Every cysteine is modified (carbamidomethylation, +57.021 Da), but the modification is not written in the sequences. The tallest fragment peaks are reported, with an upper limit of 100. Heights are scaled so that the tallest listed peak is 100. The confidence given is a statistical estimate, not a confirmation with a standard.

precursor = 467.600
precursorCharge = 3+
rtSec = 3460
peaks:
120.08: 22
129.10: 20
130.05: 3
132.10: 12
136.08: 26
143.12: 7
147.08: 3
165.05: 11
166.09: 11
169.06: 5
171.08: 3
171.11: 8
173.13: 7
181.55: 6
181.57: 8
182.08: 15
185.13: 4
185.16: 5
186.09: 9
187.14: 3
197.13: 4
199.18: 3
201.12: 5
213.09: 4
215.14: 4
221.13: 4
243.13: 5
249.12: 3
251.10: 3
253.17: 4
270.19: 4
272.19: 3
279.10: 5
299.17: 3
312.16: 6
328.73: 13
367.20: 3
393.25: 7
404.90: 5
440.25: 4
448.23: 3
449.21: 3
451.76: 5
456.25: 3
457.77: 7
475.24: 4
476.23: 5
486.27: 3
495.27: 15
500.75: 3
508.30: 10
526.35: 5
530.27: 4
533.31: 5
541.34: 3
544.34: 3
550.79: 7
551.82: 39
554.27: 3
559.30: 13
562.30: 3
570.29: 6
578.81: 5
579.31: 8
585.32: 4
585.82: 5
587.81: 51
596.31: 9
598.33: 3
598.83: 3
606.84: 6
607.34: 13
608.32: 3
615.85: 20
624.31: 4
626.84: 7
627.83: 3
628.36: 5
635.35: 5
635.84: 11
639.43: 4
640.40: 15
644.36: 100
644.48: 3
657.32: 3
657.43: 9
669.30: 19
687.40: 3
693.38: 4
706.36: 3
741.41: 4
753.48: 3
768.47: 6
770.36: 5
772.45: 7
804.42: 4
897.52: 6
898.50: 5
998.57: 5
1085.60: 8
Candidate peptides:
  LGQSTEELRVRL [secure, 99%]
Modified residues: none; Elemental formula: C59H105N19O20; Calculated monoisotopic mass: 1399.7783 Da; Bond coverage: 9 of 11; Source protein: Apolipoprotein E (APOE, P02649); Organism: Homo sapiens; Residues the ladder does not order: R9-R11
Peak identities:
132.10: y1
272.19: y4++
328.73: y5++
393.25: y6++
457.77: y7++
508.30: y8++
551.82: y9++
615.85: y10++
644.36: y11++
171.11: b2
299.17: b3
635.35: b11++
270.19: y2-H2O
526.35: y4-NH3
639.43: y5-NH3
768.47: y6-NH3
897.52: y7-NH3
998.57: y8-NH3
1085.60: y9-NH3
606.84: y10-H2O++
607.34: y10-NH3++
635.84: y11-NH3++
626.84: b11-NH3++
143.12: a2

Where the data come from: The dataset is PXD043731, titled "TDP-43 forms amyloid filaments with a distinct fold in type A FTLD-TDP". The sample was prepared from Homo sapiens. Sarkosyl-insoluble, pronase-treated TDP-43 filaments dissolved in HFIP, reduced, alkylated, chymotrypsin-digested, STAGE-tip fractionated; nanoLC C18 (HSS T3) on Orbitrap Eclipse, DDA HCD MS2. Proteolysis was carried out with chymotrypsin. Spectra were acquired by HCD fragmentation; the instrument was Orbitrap Eclipse.